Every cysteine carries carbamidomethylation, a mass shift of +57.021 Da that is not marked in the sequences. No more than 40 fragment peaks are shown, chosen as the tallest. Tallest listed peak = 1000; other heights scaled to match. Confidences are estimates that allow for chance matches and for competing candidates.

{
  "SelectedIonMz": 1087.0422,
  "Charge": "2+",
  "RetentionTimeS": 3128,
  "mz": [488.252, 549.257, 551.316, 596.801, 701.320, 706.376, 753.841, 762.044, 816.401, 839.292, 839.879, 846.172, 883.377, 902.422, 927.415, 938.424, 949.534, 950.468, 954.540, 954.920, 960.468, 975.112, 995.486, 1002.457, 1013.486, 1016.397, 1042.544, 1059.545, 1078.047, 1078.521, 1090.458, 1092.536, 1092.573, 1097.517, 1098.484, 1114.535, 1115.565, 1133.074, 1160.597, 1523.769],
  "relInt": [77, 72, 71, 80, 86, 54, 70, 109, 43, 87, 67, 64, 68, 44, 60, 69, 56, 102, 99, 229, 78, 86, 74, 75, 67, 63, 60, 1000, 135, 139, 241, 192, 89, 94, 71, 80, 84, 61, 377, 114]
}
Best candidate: SYANTISYLTPPAENAGLYK
Match confidence: 60%
Peak annotations: y5 551.316 | b8-NH3 883.377 | b9-H2O 995.486 | b9 1013.486 | y10 1059.545 | prec-H2O++ 1078.047 | prec-NH3++ 1078.521 | b10-NH3 1097.517 | b10 1114.535 | y11 1160.597 | y14 1523.769

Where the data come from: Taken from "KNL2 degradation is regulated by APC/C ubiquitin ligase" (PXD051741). The sample was prepared from Arabidopsis thaliana. Conditions of this sample: extract: IgG bead affinity purification, in-gel tryptic digest. For digestion, trypsin was used. The instrument in this experiment was maXis.